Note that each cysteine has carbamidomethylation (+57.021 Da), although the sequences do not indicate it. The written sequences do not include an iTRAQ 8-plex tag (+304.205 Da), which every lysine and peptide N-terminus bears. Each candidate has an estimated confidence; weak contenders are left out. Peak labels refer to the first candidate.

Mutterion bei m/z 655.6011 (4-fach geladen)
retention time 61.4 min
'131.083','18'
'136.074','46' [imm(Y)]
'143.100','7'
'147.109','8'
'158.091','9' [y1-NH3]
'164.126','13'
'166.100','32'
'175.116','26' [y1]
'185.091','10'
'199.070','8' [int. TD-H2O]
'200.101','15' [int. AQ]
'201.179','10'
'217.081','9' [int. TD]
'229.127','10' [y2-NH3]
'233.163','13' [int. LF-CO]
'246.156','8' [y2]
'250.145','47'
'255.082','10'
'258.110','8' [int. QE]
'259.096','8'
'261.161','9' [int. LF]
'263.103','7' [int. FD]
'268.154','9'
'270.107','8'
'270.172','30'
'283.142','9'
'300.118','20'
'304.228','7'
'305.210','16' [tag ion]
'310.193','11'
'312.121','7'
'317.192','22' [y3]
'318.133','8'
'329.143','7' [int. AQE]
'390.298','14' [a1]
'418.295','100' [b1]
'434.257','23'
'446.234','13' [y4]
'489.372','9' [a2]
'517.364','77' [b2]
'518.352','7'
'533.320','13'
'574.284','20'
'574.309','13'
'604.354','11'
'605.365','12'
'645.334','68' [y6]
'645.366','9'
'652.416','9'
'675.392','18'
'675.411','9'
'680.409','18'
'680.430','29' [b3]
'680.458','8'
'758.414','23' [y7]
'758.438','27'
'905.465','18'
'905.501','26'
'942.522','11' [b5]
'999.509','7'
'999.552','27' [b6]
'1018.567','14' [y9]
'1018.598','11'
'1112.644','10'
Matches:
1. LVYFDGLTTDTALFIAQEAAR [99%]
Modifications: only the fixed ones | Formula: C113[13C]7H187N28[15N]O36 | Backbone bonds with an ion: 12 of 20 | Precursor neutral mass: 2618.375 Da | Order not fixed by the main ion series: F4-D5, L7-A12, L13-F14, A16-Q17

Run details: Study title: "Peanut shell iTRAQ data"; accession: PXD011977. The sample material stems from Arachis hypogaea. Proteomic identification and quantitation of peanut shells under different treatment conditions. Samples were iTRAQ-labelled, pooled into two multiplexed sets, and each set was separated into high-pH reversed-phase fractions analysed by LC-MS/MS. Recorded for this sample: run type: fraction series; material: shell; extract: high-pH reversed-phase peptide fraction; itraq channels: mixed treatment conditions. The digestion used trypsin. Spectrometer: TripleTOF 5600.